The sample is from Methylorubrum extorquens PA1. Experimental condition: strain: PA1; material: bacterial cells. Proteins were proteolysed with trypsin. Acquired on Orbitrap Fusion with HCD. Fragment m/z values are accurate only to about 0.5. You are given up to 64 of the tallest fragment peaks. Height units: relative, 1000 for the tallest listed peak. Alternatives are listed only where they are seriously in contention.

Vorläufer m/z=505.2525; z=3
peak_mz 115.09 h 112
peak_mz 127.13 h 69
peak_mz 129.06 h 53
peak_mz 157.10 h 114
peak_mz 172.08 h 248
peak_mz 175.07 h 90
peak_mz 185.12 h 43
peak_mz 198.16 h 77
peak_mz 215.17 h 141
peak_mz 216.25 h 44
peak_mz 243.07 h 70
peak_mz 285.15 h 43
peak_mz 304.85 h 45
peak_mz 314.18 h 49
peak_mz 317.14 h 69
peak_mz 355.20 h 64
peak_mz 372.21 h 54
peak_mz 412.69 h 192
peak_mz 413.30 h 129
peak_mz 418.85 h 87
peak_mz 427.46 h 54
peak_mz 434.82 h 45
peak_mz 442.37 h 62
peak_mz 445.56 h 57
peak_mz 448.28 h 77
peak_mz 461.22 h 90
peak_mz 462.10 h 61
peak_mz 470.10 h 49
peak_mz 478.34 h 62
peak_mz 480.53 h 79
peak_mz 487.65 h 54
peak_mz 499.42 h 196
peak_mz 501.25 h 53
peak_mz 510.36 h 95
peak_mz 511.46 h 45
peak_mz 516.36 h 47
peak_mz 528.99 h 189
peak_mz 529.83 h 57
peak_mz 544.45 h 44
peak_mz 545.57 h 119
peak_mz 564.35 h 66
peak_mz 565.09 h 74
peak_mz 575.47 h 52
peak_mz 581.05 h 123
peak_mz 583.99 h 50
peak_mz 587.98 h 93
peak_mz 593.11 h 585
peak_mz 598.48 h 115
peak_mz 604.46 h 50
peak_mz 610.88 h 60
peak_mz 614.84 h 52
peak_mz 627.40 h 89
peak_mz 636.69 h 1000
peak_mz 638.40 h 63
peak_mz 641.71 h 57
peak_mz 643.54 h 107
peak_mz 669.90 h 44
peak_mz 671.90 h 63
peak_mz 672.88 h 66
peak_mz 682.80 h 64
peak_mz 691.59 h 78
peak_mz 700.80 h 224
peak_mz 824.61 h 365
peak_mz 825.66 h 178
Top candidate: GGGASGATMPEKRPTP
ID confidence: very strong, 99%
Calculated monoisotopic mass: 1512.7355 Da | Precursor error: +0.1 ppm | Share of listed intensity explained: 53% | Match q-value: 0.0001 | Protein: Peptidase S10 (KEC54_26635, A0AAX3WHB3) | Protein positions: 558-573 | Taxon: Methylorubrum extorquens | Precursor neutral mass: 1512.736 Da | Order taken from the database: P10-E11, K12-R13, P14-P16
Annotated peaks:
y(3) +PTP 314.18
y(5) +KR 598.48
y(7) +PE 824.61
y(8)(2+) +M 478.34
y(9)(2+) +T 528.99
y(10)(2+) +A 564.35
y(11)(2+) +G 593.11
y(12)(2+) +S 636.69
y(13)(2+) +A 671.90
y(14)(2+) +G 700.80
b(2) +GG 115.09
b(3) +G 172.08
b(4) +A 243.07
y(12)-H2O(2+) 627.40
a(4) 215.17
p-H2O(3+) 499.42
y(7) 13C 825.66